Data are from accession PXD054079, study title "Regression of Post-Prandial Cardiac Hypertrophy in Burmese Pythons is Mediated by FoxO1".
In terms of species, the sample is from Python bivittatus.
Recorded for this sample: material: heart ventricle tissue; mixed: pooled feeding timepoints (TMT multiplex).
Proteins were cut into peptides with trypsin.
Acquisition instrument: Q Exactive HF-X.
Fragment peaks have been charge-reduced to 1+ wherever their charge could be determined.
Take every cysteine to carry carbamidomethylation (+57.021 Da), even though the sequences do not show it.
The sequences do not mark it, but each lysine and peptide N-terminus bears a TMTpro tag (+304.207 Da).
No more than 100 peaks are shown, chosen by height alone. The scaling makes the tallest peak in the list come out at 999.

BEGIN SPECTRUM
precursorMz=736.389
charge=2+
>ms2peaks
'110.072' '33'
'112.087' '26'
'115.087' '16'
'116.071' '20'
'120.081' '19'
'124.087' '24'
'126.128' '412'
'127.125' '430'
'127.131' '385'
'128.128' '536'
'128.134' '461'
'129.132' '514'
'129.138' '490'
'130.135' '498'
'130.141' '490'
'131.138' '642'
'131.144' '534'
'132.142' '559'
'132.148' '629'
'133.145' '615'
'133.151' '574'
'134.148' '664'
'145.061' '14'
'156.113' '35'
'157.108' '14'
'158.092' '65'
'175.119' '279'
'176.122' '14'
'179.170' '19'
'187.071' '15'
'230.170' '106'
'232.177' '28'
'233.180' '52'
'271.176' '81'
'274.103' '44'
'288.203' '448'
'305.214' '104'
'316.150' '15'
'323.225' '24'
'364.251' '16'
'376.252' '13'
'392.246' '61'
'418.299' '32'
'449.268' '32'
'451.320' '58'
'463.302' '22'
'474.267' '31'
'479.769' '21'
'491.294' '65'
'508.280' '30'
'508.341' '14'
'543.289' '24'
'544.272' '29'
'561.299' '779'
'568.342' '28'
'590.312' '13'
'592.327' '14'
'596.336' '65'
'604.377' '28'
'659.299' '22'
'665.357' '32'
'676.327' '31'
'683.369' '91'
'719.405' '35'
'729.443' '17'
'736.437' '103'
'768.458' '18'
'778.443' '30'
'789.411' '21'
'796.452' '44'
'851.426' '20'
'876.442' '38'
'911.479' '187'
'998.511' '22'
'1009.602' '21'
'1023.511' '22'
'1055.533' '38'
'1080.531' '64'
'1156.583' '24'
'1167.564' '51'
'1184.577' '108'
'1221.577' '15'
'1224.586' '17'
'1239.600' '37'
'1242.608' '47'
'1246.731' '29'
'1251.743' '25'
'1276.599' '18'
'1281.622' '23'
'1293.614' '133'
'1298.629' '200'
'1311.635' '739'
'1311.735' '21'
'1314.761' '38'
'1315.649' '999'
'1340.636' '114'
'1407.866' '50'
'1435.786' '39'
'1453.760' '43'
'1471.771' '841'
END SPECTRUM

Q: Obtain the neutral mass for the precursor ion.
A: A neutral mass of 1470.763 Da follows from (m/z − 1.00728) × 2.

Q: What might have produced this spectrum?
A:
1. SGFSLDSGELR 99%

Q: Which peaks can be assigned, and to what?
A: 112.087 imm R-NH3 | 120.081 imm F | 126.128 reporter ion | 127.125 reporter ion | 127.131 reporter ion | 128.128 reporter ion | 128.134 reporter ion | 129.132 reporter ion | 129.138 reporter ion | 130.135 reporter ion | 130.141 reporter ion | 131.138 reporter ion | 131.144 reporter ion | 132.142 reporter ion | 132.148 reporter ion | 133.145 reporter ion | 133.151 reporter ion | 134.148 reporter ion | 157.108 y1-H2O+ | 158.092 y1-NH3+ | 175.119 y1+ | 176.122 y1+ isotope | 271.176 y2-NH3+ | 274.103 int. SGE | 288.203 y2+ | 305.214 intact tag | 316.150 int. SLD | 364.251 a1+ | 392.246 b1+ | 449.268 b2+ | 474.267 y4+ | 543.289 y5-H2O+ | 544.272 y5-NH3+ | 561.299 y5+ | 568.342 a3+ | 596.336 b3+ | 659.299 y6-NH3+ | 665.357 b4-H2O+ | 676.327 y6+ | 683.369 b4+ | 768.458 a5+ | 778.443 b5-H2O+ | 789.411 y7+ | 796.452 b5+ | 876.442 y8+ | 911.479 b6+ | 998.511 b7+ | 1023.511 y9+ | 1055.533 b8+ | 1080.531 y10+ | 1156.583 a9+ | 1184.577 b9+ | 1471.771 precursor+

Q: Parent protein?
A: NSFL1 cofactor p47 (NSFL1C, A0A9F2RCQ9), residues 195 to 205.

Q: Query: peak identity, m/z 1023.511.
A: The peak at m/z 1023.511 is the ion y9+, which here means the last 9 residues (FSLDSGELR), charge 1+.